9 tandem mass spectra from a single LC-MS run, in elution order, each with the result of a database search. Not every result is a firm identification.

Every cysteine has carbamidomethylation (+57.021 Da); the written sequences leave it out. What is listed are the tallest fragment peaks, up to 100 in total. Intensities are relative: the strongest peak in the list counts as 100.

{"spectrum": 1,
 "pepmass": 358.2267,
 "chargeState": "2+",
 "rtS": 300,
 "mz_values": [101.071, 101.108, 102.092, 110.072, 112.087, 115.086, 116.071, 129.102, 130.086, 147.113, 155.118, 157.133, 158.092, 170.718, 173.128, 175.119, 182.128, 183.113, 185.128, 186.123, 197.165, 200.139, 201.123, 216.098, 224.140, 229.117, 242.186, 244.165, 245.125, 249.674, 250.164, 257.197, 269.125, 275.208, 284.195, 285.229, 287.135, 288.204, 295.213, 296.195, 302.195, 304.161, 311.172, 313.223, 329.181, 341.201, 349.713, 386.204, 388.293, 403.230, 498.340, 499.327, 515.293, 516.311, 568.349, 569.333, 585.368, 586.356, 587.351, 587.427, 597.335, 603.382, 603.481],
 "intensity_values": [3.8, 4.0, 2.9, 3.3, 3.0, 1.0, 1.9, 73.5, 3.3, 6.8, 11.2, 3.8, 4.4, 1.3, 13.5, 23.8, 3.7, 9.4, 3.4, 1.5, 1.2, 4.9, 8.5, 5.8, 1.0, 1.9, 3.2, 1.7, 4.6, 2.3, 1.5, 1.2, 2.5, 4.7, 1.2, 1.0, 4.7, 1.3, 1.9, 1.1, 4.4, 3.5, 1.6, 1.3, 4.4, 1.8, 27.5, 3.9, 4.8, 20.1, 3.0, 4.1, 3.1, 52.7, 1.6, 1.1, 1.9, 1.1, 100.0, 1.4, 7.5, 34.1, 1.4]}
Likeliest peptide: KAGPSKK
Est. probability: 35%
Peak identities: 101.108 -> a1, 129.102 -> y1-H2O, 130.086 -> y1-NH3, 147.113 -> y1, 182.128 -> b2-H2O, 183.113 -> b2-NH3, 200.139 -> b2, 257.197 -> y2-H2O, 275.208 -> y2, 349.713 -> prec-NH3^2, 516.311 -> y5, 587.351 -> y6

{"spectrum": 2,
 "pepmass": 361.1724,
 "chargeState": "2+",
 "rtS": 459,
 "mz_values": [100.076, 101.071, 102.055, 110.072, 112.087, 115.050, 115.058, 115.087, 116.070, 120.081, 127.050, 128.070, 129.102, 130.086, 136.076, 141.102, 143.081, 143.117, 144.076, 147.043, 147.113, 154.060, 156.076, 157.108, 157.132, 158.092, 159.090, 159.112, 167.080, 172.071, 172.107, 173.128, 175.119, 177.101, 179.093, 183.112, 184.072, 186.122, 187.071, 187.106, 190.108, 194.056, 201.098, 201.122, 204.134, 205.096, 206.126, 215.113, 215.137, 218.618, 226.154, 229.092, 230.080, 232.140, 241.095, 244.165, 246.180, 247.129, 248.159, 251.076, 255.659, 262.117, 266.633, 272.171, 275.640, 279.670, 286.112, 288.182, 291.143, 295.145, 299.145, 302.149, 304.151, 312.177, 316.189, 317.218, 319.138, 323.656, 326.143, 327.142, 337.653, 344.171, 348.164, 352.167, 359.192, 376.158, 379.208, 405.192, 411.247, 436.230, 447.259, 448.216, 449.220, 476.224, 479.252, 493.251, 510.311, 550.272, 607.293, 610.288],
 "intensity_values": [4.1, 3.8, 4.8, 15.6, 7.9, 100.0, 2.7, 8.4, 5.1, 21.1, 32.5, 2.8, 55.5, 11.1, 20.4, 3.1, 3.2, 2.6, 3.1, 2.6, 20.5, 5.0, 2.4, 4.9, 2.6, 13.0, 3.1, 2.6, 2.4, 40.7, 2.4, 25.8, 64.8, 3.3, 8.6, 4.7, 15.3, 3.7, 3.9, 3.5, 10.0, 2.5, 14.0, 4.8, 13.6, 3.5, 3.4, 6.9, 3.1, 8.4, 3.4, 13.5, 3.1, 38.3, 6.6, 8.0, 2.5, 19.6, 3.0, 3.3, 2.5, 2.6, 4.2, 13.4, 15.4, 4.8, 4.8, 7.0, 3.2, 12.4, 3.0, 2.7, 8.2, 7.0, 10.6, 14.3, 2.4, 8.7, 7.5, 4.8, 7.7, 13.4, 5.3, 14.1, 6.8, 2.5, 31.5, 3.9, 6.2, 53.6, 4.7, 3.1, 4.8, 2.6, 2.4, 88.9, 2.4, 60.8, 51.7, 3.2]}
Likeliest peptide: no reliable match

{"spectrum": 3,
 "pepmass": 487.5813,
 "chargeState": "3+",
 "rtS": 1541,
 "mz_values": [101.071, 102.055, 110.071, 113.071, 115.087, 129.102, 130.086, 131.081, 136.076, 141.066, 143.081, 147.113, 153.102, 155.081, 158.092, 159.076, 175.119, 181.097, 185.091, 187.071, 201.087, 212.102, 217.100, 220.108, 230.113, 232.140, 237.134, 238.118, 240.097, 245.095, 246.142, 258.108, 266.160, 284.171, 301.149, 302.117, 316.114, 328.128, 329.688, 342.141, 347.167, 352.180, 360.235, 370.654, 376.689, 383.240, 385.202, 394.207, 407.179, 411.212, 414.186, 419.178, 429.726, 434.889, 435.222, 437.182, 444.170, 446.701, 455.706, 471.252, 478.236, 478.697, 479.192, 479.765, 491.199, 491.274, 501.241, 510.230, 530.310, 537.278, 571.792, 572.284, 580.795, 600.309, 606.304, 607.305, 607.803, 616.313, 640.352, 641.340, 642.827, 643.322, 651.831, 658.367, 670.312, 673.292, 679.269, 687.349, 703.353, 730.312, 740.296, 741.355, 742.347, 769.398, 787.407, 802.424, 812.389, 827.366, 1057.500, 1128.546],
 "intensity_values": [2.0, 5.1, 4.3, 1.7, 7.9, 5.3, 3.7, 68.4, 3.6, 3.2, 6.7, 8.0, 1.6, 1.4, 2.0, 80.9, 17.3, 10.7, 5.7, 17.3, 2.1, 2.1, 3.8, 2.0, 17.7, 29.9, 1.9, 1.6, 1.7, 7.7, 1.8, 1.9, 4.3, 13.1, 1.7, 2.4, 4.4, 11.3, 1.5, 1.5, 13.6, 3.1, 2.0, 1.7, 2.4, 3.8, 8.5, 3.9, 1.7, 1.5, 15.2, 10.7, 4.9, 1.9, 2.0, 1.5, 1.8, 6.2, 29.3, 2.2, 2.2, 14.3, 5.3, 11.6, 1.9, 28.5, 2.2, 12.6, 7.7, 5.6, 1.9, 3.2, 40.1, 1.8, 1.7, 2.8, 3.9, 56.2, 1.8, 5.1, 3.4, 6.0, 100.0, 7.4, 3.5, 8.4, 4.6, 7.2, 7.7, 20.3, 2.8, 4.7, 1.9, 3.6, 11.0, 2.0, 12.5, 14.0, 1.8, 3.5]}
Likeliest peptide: no reliable match
Part of the spectrum fits: M[+15.9949]PGYYDGR [z=2] - 175.119 -> y1, 232.140 -> y2, 245.095 -> b2, 302.117 -> b3, 347.167 -> y3, 510.230 -> y4, 673.292 -> y5, 730.312 -> y6, 827.366 -> y7

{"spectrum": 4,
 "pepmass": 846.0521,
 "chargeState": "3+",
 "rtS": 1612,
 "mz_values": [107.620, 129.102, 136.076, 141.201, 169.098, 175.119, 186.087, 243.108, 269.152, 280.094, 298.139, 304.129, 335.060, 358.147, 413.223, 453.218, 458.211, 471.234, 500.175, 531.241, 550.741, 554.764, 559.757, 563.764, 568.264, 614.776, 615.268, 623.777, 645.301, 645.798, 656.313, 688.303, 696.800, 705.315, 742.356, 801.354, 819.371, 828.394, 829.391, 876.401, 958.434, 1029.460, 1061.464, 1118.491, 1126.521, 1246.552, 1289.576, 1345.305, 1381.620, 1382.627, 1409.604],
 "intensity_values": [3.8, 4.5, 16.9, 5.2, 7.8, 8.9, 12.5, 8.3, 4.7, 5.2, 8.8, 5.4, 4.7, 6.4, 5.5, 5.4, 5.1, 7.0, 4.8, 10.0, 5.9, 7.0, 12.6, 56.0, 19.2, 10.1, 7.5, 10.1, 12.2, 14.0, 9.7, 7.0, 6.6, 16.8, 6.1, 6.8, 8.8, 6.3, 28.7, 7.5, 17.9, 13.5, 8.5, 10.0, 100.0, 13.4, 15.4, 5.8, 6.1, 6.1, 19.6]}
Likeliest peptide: unidentified

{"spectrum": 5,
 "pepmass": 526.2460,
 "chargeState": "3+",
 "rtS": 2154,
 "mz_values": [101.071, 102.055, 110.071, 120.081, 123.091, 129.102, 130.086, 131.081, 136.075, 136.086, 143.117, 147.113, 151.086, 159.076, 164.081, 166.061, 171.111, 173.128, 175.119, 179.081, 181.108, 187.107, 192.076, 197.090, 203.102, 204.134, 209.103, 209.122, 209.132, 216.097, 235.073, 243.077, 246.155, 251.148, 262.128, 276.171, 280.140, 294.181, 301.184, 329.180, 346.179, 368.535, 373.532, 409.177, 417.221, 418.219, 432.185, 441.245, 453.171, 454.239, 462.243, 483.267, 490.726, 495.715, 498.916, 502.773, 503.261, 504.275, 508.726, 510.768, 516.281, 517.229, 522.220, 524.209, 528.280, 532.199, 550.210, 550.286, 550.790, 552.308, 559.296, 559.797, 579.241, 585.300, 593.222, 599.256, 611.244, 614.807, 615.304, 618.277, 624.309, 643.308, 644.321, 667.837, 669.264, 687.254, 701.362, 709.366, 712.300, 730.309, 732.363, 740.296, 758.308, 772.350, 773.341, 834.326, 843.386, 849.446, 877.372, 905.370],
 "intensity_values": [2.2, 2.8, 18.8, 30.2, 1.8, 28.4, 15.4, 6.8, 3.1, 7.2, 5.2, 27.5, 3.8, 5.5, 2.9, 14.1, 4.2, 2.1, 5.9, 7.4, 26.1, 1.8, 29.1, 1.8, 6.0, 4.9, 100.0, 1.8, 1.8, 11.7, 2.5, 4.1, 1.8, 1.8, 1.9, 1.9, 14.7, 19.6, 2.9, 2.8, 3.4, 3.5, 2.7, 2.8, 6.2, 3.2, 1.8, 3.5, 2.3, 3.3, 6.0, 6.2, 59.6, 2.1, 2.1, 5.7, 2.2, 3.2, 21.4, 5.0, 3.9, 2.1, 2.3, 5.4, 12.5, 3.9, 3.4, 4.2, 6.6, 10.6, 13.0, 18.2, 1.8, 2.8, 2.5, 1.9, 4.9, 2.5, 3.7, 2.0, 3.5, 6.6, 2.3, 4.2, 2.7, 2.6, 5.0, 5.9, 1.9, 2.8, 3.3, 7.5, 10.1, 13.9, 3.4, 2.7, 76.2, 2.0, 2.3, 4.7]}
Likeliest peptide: none found

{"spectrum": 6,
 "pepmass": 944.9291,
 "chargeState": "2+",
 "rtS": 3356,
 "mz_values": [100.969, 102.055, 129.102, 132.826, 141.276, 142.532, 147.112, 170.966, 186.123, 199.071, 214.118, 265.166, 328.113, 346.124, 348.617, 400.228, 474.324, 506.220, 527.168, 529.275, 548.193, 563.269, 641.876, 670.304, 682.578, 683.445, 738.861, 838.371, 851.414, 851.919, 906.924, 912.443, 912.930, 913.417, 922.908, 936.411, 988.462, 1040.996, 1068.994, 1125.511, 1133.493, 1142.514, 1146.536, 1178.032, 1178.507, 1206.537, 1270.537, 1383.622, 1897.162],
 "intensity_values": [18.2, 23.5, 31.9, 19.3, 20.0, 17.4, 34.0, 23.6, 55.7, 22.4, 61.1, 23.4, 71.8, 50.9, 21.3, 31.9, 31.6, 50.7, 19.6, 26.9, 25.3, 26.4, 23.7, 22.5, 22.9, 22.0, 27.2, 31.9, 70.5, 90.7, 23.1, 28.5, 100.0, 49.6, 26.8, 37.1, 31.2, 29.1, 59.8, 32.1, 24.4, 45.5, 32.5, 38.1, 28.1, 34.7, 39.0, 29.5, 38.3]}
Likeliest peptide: NVYEIHQM[+15.9949]YEGSFQK
Est. probability: 80%
Peak identities: 102.055 -> immonium E, 129.102 -> y1-H2O, 147.112 -> y1, 186.123 -> a2, 214.118 -> b2, 506.220 -> b4, 838.371 -> y13^2, 912.930 -> prec-CH4SO^2, 936.411 -> prec-NH3^2, 1133.493 -> y9, 1270.537 -> y10, 1383.622 -> y11

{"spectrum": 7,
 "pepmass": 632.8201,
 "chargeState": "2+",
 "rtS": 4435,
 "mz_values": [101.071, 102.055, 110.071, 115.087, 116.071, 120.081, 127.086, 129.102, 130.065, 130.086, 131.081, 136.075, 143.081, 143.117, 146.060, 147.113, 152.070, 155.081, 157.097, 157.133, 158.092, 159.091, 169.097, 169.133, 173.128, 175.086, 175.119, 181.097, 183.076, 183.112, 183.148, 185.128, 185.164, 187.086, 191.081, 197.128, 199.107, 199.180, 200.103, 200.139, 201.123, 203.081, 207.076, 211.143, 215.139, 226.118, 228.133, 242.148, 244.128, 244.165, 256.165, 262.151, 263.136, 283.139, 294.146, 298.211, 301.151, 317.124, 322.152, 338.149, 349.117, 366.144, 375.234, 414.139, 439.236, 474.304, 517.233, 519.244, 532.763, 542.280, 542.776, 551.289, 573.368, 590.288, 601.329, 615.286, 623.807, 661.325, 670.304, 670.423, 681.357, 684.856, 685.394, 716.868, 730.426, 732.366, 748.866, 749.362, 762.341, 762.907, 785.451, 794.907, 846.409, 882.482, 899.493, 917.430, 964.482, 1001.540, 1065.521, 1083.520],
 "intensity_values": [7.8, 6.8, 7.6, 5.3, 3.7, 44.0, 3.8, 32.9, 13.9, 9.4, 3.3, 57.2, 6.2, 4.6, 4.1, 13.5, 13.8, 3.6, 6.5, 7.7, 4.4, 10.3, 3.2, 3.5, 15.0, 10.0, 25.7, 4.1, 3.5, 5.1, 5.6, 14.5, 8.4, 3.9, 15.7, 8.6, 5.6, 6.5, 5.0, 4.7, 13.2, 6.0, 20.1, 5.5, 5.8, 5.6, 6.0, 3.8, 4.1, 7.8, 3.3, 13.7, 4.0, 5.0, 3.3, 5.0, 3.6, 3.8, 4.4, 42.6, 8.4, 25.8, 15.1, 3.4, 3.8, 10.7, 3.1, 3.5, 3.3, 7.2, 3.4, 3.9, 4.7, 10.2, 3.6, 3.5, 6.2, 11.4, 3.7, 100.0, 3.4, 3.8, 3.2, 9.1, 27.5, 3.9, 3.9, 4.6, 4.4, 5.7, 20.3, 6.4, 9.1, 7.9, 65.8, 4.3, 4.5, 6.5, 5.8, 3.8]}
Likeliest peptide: none found

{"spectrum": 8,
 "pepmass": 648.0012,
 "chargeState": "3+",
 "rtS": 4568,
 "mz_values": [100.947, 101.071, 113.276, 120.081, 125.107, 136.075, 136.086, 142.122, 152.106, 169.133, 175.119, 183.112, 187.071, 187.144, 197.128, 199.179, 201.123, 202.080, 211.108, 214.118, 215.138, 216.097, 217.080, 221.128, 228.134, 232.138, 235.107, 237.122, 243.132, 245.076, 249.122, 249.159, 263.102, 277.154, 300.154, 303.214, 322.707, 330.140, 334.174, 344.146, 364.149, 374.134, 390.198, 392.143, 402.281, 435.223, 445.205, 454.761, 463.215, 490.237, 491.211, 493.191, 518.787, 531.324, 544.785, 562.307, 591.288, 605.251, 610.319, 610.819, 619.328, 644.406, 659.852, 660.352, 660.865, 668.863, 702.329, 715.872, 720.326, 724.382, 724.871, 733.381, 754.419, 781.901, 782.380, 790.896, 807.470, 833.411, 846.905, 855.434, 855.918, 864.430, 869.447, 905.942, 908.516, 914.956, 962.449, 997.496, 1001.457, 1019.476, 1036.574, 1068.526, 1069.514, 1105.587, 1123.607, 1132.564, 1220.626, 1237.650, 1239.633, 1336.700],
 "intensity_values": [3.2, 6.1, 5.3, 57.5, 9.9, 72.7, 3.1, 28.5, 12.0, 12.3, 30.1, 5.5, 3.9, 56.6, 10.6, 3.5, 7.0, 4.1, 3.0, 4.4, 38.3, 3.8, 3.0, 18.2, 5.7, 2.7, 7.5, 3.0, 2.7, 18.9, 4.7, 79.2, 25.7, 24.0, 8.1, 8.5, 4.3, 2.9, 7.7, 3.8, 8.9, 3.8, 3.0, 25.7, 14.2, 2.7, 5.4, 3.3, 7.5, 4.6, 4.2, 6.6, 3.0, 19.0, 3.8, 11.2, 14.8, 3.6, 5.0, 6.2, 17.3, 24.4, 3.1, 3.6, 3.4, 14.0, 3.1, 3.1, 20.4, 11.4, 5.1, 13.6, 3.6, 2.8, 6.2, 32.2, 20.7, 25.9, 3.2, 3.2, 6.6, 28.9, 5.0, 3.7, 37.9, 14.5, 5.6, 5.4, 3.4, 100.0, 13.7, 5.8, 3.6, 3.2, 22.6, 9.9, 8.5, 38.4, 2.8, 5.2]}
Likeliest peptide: none found

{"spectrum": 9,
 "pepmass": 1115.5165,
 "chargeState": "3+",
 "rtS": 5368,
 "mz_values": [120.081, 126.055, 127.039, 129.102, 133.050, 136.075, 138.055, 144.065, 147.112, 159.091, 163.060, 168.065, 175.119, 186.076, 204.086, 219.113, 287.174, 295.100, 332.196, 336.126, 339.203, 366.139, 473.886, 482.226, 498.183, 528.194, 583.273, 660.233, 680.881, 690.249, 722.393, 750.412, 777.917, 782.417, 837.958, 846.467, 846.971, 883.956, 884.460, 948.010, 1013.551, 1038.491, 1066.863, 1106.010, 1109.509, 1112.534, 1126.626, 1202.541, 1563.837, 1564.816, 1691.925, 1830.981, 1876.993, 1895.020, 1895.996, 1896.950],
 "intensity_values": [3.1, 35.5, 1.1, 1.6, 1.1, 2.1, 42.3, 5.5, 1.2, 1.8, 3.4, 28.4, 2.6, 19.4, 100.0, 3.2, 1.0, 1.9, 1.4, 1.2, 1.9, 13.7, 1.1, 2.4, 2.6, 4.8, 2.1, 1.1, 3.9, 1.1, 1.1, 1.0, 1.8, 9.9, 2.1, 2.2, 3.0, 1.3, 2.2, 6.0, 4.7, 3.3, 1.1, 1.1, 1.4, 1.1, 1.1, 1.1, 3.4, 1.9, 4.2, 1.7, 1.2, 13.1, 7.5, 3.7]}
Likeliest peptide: unassigned

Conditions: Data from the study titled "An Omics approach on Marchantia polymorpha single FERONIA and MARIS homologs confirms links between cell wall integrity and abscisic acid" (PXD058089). This sample is of Marchantia polymorpha origin. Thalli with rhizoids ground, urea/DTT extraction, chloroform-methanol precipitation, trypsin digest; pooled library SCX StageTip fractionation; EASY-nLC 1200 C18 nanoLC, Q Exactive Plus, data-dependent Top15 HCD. Experimental condition: run type: fraction series; material: thallus with rhizoids; pooled conditions: Tak-1, Tak-2, Mpfer-1, Mpmri-1; extract: strong cation exchange fractionation; fraction: SCX fraction 8. Enzymatic digestion was performed using trypsin. The mass spectrometer used was Q Exactive Plus, with HCD as the fragmentation method.